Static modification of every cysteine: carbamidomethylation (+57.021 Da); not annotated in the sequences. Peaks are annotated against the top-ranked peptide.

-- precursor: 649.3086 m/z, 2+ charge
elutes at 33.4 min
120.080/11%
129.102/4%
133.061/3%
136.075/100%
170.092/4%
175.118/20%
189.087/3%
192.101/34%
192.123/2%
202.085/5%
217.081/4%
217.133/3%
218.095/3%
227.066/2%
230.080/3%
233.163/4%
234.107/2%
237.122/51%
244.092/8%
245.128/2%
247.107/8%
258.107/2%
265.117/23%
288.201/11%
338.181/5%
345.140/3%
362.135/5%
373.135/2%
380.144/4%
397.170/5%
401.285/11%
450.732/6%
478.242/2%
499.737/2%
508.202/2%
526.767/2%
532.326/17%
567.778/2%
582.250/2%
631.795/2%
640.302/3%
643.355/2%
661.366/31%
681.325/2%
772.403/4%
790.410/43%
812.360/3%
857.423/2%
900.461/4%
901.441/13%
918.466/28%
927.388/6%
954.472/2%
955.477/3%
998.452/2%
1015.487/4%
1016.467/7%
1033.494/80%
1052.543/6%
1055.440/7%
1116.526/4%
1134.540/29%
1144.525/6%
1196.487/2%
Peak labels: 175.12 is y1, 288.20 is y2, 401.29 is y3, 532.33 is y4, 661.37 is y5, 790.41 is y6, 918.47 is y7, 1033.49 is y8, 1134.54 is y9, 567.78 is y9 2+, 265.12 is b2, 380.14 is b3, 508.20 is b4, 643.36 is y5-H2O, 772.40 is y6-H2O, 900.46 is y7-H2O, 901.44 is y7-NH3, 450.73 is y7-H2O 2+, 1015.49 is y8-H2O, 1016.47 is y8-NH3, 1116.53 is y9-H2O, 247.11 is b2-H2O, 362.14 is b3-H2O, 237.12 is a2, 640.30 is precursor-H2O 2+, 189.09 is int(TD-CO), 217.08 is int(TD), 244.09 is int(DQ), 258.11 is int(QE), 345.14 is int(TDQ), 373.14 is int(DQE), 136.08 is imm Y
Proposed peptides:
- YTDQEEMLIR (99%)
PTMs: none
Theoretical neutral mass: 1296.6020 Da
Mass error: +0.5 ppm
Share of listed intensity explained: 79%
Measured neutral mass: 1296.603 Da
Residues the ladder does not order: none

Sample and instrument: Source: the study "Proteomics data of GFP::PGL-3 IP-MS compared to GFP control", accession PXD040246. The sample was prepared from Caenorhabditis elegans. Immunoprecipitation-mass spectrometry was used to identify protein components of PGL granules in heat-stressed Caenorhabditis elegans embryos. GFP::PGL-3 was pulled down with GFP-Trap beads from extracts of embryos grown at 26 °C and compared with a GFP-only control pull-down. The sample: material: embryos; treatment: heat stress (26 °C); extract: GFP-Trap immunoprecipitation. Enzyme: trypsin. Tandem mass spectra were obtained on Orbitrap Exploris 480 by means of HCD fragmentation.